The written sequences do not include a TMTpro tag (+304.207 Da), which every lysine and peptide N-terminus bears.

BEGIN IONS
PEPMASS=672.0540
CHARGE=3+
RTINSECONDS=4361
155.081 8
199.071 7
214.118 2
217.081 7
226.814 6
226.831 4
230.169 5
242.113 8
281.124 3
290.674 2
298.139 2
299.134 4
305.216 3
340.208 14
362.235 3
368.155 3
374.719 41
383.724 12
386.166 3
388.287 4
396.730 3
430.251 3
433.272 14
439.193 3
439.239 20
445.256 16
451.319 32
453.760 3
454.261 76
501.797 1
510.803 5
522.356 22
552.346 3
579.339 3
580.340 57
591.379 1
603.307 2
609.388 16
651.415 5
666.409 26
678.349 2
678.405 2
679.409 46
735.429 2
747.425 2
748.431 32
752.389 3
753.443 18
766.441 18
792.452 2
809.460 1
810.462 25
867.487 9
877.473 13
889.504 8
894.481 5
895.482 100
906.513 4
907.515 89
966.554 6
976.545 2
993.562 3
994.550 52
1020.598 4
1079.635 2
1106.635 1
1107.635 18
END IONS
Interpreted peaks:
155.081  int(PG)
199.071  int(SE-H2O)
217.081  int(SE)
242.113  int(PGS)
299.134  int(PGSG)
305.216  intact tag
362.235  b1+
386.166  int(PGSGS)
396.730  y6-H2O++
433.272  b2+
445.256  y7-H2O++
451.319  y1+
454.261  y7++
501.797  y8-H2O++
510.803  y8++
522.356  y2+
552.346  a3+
580.340  b3+
591.379  y3-H2O+
609.388  y3+
651.415  a4+
666.409  y4+
679.409  b4+
735.429  y5-H2O+
748.431  b5-H2O+
753.443  y5+
766.441  b5+
792.452  y6-H2O+
810.462  y6+
867.487  a6+
877.473  b6-H2O+
889.504  y7-H2O+
895.482  b6+
907.515  y7+
966.554  a7+
976.545  b7-H2O+
994.550  b7+
1020.598  y8+
1079.635  a8+
1107.635  b8+
Top candidate: GAFVSEVLPGSGSAK - secure, 99%
PTMs: only the fixed ones
Theoretical neutral mass: 2013.1392 Da
Share of listed intensity explained: 83%
Cleavages seen: 14 of 14
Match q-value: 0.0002
Neutral mass: 2013.140 Da
Order taken from the database: none

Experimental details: The protease here was trypsin. Measurements were performed with Orbitrap Fusion Lumos as the instrument.